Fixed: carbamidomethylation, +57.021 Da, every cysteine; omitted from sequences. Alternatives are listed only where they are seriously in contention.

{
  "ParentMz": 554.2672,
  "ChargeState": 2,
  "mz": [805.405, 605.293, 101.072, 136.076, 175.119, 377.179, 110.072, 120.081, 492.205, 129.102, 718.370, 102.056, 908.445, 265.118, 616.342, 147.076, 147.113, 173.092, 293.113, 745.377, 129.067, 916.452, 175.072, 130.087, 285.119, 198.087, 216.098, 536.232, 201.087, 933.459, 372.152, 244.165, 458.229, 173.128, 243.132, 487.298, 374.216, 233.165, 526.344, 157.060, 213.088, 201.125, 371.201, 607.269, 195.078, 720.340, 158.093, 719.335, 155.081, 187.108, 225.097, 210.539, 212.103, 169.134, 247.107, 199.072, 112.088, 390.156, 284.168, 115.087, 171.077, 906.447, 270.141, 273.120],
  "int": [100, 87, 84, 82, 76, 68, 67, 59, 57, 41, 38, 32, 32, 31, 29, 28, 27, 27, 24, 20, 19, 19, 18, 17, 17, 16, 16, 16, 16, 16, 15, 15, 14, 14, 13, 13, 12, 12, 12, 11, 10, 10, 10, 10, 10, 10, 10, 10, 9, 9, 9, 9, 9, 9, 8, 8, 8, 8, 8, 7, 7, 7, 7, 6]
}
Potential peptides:
1. SSQSLLSSGNQ (prob. 99%)
PTMs: none; Explained intensity: 36%; Backbone bonds with an ion: 6 of 10; Precursor neutral mass: 1106.520 Da; Stretches of unproven order: S7-N10
What each peak is: immonium Q 101.072; y1-H2O 129.067; y1 147.076; b2-H2O 157.060; b2 175.072; b3-H2O 285.119; b4-H2O 372.152; b4 390.156; y5 492.205; y6 605.293; b6 616.342; y7 718.370; y8 805.405; y9-NH3 916.452; y9 933.459

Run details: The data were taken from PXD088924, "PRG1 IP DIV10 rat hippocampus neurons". Sample organism: Rattus norvegicus. Recorded for this sample: material: primary hippocampal neurons, immunoprecipitate; time: 10 days in vitro. Enzymatic digestion was performed using trypsin. Acquisition instrument: Q Exactive HF-X. The software merged each recognised isotope cluster into one peak at charge 1.